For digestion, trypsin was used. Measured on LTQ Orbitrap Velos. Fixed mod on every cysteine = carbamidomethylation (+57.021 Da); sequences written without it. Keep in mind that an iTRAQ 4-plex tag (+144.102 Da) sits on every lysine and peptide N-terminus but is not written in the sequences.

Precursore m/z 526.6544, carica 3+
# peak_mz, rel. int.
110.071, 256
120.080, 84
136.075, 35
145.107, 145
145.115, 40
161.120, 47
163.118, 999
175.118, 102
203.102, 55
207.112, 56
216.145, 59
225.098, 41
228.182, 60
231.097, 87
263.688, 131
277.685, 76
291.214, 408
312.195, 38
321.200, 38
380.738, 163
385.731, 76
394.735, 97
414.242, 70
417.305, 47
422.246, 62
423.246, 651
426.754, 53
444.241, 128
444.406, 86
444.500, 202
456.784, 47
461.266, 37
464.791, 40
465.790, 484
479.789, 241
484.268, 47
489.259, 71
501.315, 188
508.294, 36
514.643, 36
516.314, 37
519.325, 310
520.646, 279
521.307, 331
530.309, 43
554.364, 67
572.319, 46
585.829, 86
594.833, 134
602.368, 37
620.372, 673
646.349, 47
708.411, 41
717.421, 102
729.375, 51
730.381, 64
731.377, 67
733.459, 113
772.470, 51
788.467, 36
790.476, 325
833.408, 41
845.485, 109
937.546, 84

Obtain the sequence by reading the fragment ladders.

Given a precursor m/z of 526.6544 and a charge of 3+, the neutral mass equals 1576.941 Da.

From the C-terminus, the y series, with water plus one proton (19.018) as its origin:
y1 291.214: +272.196 = K(+144.10)
y3 519.325: +228.111 = maybe D + L/I, or E + V, or M + P; order not shown
y4 620.372: +101.047 = T
y5 733.459: +113.087 = L/I
y6 790.476: +57.017 = G
y7 937.546: +147.070 = F
From: last y ion; to: whole peptide (MH+); difference: 640.40 = a gap (residues unknown)

For the b series, read from the N-terminus and start from a proton (1.007):
b1 417.305: +416.298 = K(+144.10) with the terminal +144.10
b2 554.364: +137.059 = H
b4 788.467: +234.103 = maybe A + Y, or F + S, or H + P; order not shown
b5 845.485: +57.018 = G

Between the cleavages of b 554.364 and y 937.546, by the precursor mass: 87.05 = S

Sequence with mass gaps: KHSFGLT[gap 228.111]K. L = Leu or Ile.

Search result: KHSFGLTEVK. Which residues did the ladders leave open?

228.111 Da is EV, whose residues add up to 228.111.
The whole peptide comes to 1576.930 Da, against 1576.941 measured.

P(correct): 99%
Fragment ions: 110.071 is imm H, 120.080 is imm F, 145.107 is whole tag, 203.102 is internal TE-CO, 225.098 is internal HS, 231.097 is internal TE, 277.685 is b2²⁺, 291.214 is y1, 312.195 is b3-H2O²⁺, 321.200 is b3²⁺, 385.731 is b4-H2O²⁺, 394.735 is b4²⁺, 414.242 is b5-H2O²⁺, 417.305 is b1, 423.246 is b5²⁺, 479.789 is b6²⁺, 501.315 is y3-H2O, 519.325 is y3, 520.646 is precursor-H2O³⁺, 521.307 is b7-H2O²⁺, 530.309 is b7²⁺, 554.364 is b2, 572.319 is y9-H2O²⁺, 585.829 is b8-H2O²⁺, 594.833 is b8²⁺, 602.368 is y4-H2O, 620.372 is y4, 733.459 is y5, 772.470 is y6-H2O, 788.467 is b4, 790.476 is y6, 845.485 is b5, 937.546 is y7